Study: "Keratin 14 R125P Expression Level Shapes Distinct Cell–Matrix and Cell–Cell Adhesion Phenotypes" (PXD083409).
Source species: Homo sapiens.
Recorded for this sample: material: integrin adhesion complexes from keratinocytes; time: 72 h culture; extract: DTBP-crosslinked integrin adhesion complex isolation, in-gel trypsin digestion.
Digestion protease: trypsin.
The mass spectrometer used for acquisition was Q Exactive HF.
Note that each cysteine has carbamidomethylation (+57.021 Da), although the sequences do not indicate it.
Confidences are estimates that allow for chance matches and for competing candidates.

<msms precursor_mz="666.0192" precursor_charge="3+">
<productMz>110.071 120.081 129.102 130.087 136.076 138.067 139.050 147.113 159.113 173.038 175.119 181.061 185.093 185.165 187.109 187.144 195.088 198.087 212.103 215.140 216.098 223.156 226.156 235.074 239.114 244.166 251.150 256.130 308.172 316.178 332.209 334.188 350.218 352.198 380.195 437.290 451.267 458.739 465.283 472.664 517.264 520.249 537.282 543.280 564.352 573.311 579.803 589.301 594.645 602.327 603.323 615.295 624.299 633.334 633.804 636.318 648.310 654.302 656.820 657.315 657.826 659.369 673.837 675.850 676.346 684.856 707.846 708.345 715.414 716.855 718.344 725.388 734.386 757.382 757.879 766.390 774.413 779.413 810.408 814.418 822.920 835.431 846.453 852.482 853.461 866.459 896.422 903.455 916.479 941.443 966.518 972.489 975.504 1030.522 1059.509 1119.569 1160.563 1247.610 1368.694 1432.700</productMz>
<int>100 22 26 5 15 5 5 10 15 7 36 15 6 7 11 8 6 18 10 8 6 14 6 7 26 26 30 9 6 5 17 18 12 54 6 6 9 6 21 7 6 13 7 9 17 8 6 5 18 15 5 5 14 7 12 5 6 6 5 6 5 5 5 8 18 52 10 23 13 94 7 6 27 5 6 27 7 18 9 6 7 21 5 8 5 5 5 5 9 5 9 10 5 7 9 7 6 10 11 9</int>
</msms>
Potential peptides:
1. ITHLVPGTFNHLESM(+15.99)KR [high]
Bonds covered: 10 of 16; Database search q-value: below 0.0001; From protein: Peroxidasin homolog (PXDN, Q92626); Position in protein: 170-186
Matched peaks:
175.119: y1
537.282: y4
779.413: y6
916.479: y7
458.739: y7++
1030.522: y8
589.301: y9++
1432.700: y12
716.855: y12++
766.390: y13++
594.645: y15+++
215.140: b2
352.198: b3
465.283: b4
564.352: b5
520.249: y4-NH3
602.327: y5-CH4SO
648.310: y5-H2O
715.414: y6-CH4SO
966.518: y8-CH4SO
1160.563: y9-NH3
684.856: y12-CH4SO++
707.846: y12-H2O++
708.345: y12-NH3++
734.386: y13-CH4SO++
757.382: y13-H2O++
757.879: y13-NH3++
814.418: y14-NH3++
334.188: b3-H2O
187.144: a2
437.290: a4
223.156: internal HL-CO
235.074: internal SM(+15.99)
239.114: internal TH
251.150: internal HL
256.130: internal PGT
350.218: internal HLV
380.195: internal HLE
451.267: internal THLV
654.302: internal PGTFNH
110.071: imm. H
120.081: imm. F